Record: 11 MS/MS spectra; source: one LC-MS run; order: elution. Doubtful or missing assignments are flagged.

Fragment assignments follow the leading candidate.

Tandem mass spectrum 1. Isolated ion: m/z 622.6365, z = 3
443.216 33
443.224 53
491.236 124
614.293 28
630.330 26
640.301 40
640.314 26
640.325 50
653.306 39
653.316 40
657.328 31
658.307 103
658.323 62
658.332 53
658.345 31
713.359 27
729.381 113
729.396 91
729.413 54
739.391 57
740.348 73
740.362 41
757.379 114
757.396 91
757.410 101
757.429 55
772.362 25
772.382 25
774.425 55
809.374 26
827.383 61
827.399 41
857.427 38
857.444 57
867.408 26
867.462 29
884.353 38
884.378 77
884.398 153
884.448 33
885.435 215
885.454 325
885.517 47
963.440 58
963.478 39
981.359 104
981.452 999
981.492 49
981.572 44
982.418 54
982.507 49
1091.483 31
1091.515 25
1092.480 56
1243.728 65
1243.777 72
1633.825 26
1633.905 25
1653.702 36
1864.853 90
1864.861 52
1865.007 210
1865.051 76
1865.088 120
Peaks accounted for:
y4: 653.306
y5: 740.348
y6: 827.383
y7: 884.398
y8: 981.452
y8++: 491.236
b6: 658.323
b7: 757.379
b8: 885.435
b8++: 443.224
b9: 982.507
y6-H2O: 809.374
y8-H2O: 963.440
y9-H2O: 1091.483
y9-NH3: 1092.480
b6-H2O: 640.301
b7-H2O: 739.391
b7-NH3: 740.362
b8-H2O: 867.408
a6: 630.330
a7: 729.396
a8: 857.444
Assignment: LDRDGTVQPGSSYWER
Certainty: 0.90
Source protein: Immunoglobulin superfamily member 3 (IGSF3, O75054); Protein's organism: Homo sapiens

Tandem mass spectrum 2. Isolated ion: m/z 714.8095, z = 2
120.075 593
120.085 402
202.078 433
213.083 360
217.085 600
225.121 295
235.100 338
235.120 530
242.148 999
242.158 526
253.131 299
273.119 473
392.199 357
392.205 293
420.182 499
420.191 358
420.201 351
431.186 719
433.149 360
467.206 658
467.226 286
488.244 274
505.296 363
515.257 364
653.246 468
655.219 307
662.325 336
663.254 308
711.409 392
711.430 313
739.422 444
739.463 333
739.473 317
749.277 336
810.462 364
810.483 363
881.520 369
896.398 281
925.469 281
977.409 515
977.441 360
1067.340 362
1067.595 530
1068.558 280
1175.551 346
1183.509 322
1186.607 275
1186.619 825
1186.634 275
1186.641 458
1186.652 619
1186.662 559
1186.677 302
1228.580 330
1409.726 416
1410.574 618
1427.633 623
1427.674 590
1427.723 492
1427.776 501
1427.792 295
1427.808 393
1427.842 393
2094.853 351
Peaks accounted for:
b2: 235.100
b5: 420.191
b7: 662.325
y2-NH3: 217.085
y7-H2O: 749.277
b6-H2O: 515.257
b10-H2O: 977.409
a1: 120.085
a5: 392.199
Assignment: FSGGAIECETAENT
Certainty: 0.60
Close rivals: another sequence or form (0.40)

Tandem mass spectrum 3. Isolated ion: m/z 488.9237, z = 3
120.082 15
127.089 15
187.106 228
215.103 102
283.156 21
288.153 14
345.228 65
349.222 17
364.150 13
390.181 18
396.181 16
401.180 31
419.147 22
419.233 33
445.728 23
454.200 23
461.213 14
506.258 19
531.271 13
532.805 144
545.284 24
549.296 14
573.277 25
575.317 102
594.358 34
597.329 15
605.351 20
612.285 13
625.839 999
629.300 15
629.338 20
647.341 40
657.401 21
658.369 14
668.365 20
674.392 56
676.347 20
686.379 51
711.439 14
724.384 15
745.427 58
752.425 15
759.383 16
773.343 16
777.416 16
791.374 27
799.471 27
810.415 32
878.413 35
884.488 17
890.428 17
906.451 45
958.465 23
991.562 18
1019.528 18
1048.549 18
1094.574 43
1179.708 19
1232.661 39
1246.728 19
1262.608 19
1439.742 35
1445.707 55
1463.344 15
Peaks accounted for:
y3: 345.228
y5: 575.317
y5++: 288.153
y6: 674.392
y7: 745.427
y9++: 532.805
y10++: 597.329
y11++: 625.839
b2: 215.103
b4: 401.180
b7: 791.374
b7++: 396.181
b8: 890.428
b8++: 445.728
y8-NH3: 884.488
y11-H2O: 1232.661
b7-H2O: 773.343
a2: 187.106
Assignment: DVGEYRAVTELGR
Certainty: 0.99

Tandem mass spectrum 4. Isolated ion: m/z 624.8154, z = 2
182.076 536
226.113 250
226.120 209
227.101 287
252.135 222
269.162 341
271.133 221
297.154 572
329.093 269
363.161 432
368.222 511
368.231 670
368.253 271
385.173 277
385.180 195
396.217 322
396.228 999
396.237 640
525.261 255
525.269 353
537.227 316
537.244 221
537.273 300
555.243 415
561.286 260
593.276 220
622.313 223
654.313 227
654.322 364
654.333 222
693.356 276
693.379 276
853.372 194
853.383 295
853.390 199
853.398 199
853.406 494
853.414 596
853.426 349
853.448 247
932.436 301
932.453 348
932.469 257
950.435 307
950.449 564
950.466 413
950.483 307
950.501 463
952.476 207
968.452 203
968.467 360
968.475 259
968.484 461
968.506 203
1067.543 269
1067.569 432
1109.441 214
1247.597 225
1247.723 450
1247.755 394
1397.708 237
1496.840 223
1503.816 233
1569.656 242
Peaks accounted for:
y1: 182.076
y8: 853.390
y9: 952.476
b3: 226.120
b4: 297.154
b5: 396.228
b7: 622.313
b8: 693.356
b11: 968.467
b12: 1067.543
b11-H2O: 950.466
a4: 269.162
a5: 368.231
int(PEAS): 385.173
Assignment: GPAAVPEASSTVY
Certainty: 0.99
Source protein: Semaphorin-4A (SEMA4A, Q9H3S1); Protein's organism: Homo sapiens

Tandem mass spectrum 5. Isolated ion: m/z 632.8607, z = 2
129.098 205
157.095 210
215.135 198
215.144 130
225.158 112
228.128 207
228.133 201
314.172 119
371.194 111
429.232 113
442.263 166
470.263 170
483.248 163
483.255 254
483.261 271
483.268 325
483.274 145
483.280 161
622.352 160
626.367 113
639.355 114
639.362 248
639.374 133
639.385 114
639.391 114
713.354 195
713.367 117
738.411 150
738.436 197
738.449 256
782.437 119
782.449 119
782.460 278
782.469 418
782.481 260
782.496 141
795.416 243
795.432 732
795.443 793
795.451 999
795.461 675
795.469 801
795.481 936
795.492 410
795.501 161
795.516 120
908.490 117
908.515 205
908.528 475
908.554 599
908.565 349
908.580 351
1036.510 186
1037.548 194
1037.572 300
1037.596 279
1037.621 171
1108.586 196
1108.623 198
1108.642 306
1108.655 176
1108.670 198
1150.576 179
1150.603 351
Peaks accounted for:
y2: 215.135
y6: 483.255
y7: 639.355
y8: 738.436
y9: 795.451
y10: 908.528
y11: 1037.572
y12: 1108.623
b2: 157.095
b3: 228.133
b5: 470.263
b7: 626.367
b8: 782.449
y7-NH3: 622.352
a2: 129.098
a5: 442.263
int(AEL): 314.172
int(AELG): 371.194
Assignment: GVAELGVRPGGGPV
Certainty: 0.99
Source protein: Immunoglobulin superfamily member 8 (IGSF8, Q969P0); Protein's organism: Homo sapiens

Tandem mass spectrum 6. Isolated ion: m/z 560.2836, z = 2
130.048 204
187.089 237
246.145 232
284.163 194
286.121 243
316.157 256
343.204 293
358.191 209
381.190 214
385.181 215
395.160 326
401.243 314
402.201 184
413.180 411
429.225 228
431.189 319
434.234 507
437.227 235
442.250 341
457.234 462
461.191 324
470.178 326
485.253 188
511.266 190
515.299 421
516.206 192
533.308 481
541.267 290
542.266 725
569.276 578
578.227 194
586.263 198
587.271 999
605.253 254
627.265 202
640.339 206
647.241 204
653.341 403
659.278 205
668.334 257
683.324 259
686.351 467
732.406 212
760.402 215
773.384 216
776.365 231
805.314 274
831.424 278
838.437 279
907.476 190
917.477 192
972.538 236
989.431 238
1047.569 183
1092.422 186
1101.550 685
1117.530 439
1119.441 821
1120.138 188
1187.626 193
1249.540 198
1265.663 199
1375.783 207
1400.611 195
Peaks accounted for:
y2: 246.145
y4: 434.234
y5: 533.308
b4: 431.189
b6: 587.271
b7: 686.351
b8: 773.384
y5-H2O: 515.299
y10-H2O: 972.538
b4-H2O: 413.180
b6-H2O: 569.276
b7-H2O: 668.334
int(GVVS): 343.204
int(VSTN): 402.201
Assignment: EETAGVVSTNL
Certainty: 0.99
Source protein: HLA class II histocompatibility antigen, DP beta 1 chain (HLA-DPB1, P04440); Protein's organism: Homo sapiens

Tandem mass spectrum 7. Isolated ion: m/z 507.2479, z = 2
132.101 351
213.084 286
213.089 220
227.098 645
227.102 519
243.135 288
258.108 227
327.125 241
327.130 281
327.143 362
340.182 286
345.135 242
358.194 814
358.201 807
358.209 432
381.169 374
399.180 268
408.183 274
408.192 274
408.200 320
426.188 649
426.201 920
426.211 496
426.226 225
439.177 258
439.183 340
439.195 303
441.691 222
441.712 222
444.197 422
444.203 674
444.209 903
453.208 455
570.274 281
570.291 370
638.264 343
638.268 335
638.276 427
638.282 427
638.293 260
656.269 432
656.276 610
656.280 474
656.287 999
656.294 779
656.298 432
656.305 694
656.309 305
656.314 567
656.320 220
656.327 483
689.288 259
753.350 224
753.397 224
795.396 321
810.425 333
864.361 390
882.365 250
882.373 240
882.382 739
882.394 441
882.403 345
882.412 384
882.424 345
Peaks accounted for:
y1: 132.101
y3: 358.194
y5: 570.274
b2: 258.108
b3: 345.135
b4: 444.209
b6: 656.287
b7: 753.350
b8: 882.382
y2-H2O: 243.135
y3-H2O: 340.182
b3-H2O: 327.130
b4-H2O: 426.201
b6-H2O: 638.276
b8-H2O: 864.361
int(SVPD): 399.180
int(PDPE): 439.183
Assignment: QESVPDPEL
Certainty: 0.99
Source protein: Ubiquitin-like protein 7 (UBL7, Q96S82); Protein's organism: Homo sapiens

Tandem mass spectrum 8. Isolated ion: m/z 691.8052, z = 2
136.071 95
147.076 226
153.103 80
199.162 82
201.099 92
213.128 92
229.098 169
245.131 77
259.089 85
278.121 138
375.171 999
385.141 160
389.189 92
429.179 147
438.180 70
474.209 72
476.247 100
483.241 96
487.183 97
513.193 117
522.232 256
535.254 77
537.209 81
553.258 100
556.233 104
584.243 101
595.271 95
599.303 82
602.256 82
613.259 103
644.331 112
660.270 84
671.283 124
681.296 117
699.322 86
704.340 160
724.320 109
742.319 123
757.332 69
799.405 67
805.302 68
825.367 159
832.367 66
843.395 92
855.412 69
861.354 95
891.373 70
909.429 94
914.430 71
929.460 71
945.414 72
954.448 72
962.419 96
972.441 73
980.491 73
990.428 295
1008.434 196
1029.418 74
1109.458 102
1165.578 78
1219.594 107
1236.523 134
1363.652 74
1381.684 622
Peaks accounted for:
y1: 147.076
y2: 278.121
y3: 375.171
y4: 522.232
y9: 909.429
b7: 602.256
b10: 861.354
b11: 1008.434
b13: 1236.523
y9-H2O: 891.373
y10-H2O: 962.419
b4-H2O: 385.141
b6-H2O: 513.193
b7-H2O: 584.243
b8-H2O: 671.283
b9-H2O: 742.319
b11-H2O: 990.428
int(PM): 229.098
int(FP): 245.131
Assignment: ETGDAGASATFPMQ
Certainty: 0.90

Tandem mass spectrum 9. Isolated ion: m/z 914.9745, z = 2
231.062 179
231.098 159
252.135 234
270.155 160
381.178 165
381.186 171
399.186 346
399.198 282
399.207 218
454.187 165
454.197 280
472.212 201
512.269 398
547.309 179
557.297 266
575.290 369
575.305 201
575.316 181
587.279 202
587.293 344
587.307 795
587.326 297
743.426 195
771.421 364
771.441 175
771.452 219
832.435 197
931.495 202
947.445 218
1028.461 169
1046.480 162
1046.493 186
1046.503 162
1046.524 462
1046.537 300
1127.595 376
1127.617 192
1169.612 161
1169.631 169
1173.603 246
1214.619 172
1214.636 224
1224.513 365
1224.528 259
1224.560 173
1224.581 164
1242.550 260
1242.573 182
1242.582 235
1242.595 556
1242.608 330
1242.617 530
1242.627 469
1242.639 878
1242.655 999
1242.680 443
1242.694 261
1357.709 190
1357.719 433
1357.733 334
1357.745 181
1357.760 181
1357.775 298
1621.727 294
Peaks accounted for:
y6: 587.307
y14: 1357.709
b5: 472.212
b10: 947.445
b11: 1046.493
b13: 1242.608
y13-H2O: 1242.655
y16-H2O++: 771.421
b5-H2O: 454.197
b11-H2O: 1028.461
b13-H2O: 1224.581
a13: 1214.619
int(PPG): 252.135
int(GHSV): 381.186
int(PATE): 399.186
int(PATEL): 512.269
int(PPGHSV): 575.290
Assignment: DPGTTPPGHSVPVPATELG
Certainty: 0.60
Close rivals: another sequence or form (0.40)

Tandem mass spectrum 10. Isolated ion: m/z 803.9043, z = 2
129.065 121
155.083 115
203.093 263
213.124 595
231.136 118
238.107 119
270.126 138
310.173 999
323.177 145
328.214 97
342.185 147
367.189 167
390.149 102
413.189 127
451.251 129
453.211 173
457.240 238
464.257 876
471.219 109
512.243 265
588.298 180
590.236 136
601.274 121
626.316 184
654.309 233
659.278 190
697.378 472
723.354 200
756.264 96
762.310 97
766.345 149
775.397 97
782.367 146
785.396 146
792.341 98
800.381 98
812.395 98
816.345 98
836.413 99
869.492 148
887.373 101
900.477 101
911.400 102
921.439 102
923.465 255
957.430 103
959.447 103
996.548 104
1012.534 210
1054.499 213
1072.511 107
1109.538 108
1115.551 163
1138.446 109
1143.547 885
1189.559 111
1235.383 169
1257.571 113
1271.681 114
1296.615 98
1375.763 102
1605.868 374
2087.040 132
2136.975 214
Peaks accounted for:
y2: 213.124
y3: 310.173
y4: 367.189
y5: 464.257
b10: 959.447
b11: 1072.511
b12: 1143.547
b11-H2O: 1054.499
a12: 1115.551
int(APGP): 323.177
int(PPTSE): 512.243
Assignment: MPPTSEAASSLAPGPPP
Certainty: 0.90
Source protein: Tapasin (TAPBP, O15533); Protein's organism: Homo sapiens

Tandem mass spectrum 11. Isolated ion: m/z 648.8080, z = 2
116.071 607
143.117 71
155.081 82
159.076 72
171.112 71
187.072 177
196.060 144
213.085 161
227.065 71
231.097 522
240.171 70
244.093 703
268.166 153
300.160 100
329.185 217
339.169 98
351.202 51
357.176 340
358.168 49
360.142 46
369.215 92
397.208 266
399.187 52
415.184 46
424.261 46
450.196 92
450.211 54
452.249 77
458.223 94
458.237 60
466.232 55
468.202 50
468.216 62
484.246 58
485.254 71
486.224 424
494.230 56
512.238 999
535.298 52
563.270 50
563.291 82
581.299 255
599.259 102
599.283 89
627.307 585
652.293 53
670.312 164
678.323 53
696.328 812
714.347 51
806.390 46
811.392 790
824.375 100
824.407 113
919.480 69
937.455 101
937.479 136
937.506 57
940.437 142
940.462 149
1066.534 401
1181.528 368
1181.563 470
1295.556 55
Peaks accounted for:
y1: 116.071
y2: 231.097
y3: 360.142
y6: 627.307
y7: 714.347
y8: 811.392
y9: 940.437
y12: 1181.563
b2: 187.072
b3: 244.093
b4: 357.176
b5: 486.224
b7: 670.312
b9: 824.375
b10: 937.455
b11: 1066.534
b12: 1181.528
y2-H2O: 213.085
y5-H2O: 512.238
y7-H2O: 696.328
b4-H2O: 339.169
b5-H2O: 468.202
b7-H2O: 652.293
b9-H2O: 806.390
b10-H2O: 919.480
a2: 159.076
a4: 329.185
a5: 458.223
int(GL-CO): 143.117
int(PG): 155.081
int(GL): 171.112
int(PGL): 268.166
int(GLE): 300.160
int(LED): 358.168
int(GLEP): 397.208
int(GLED): 415.184
int(PSPGL): 452.249
int(PSPGLE): 581.299
Assignment: DAGLEPSPGLEDP
Certainty: 0.99
Source protein: Interleukin-21 receptor (IL21R, Q9HBE5); Protein's organism: Homo sapiens

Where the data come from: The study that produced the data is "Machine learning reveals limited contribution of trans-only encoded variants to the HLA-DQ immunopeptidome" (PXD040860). Sample from Homo sapiens. Sample details: run type: fraction series; strain: IHW09075; material: HLA-homozygous B lymphoblastoid cells; medium: RPMI with 15% fetal bovine serum and sodium pyruvate; extract: HLA-DQ-bound peptides (SPVL3 antibody affinity eluate); fraction: RP-HPLC fraction 19. Which protease was used? None; the peptides were measured undigested. Spectra from TripleTOF 5600.